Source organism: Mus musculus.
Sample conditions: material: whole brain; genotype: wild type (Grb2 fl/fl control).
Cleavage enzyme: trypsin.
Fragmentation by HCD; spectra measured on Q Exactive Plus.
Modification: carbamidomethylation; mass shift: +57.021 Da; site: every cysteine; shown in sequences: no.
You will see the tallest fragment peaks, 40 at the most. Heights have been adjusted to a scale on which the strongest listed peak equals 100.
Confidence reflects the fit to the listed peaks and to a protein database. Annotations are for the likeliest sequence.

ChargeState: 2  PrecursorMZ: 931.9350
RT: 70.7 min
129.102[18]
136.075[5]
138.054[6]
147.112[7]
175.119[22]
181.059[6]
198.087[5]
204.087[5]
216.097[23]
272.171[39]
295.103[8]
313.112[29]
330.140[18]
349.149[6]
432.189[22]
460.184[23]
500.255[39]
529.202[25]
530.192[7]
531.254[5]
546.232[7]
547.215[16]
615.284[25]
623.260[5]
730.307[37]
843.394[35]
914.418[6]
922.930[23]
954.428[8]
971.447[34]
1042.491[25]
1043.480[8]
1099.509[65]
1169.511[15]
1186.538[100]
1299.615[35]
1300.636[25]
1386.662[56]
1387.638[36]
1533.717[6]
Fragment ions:
mz,ion
175.119,y1
198.087,b2-H2O
216.097,b2
272.171,y2
313.112,b3-NH3
330.140,b3
349.149,internal-SNF
460.184,b4-NH3
500.255,y4
546.232,b5-H2O
547.215,b5-NH3
615.284,y5
730.307,y6
843.394,y7
922.930,prec-H2O++
954.428,y8-NH3
971.447,y8
1042.491,y9
1099.509,y10
1169.511,y11-NH3
1186.538,y11
1299.615,y12
1386.662,y13
1533.717,y14
ID: QSNFSLSGAQIDDNNPR, probability 0.99
Calculated mass: 1861.8555 Da; Error: -0.0 ppm; Matched intensity: 78%; Protein match: Dihydropyrimidinase-related protein 1 (Crmp1, P97427); Organism: Mus musculus; Measured neutral mass: 1861.855 Da; Termini: one end was not made by the enzyme; Stretches of unproven order: Q1-S2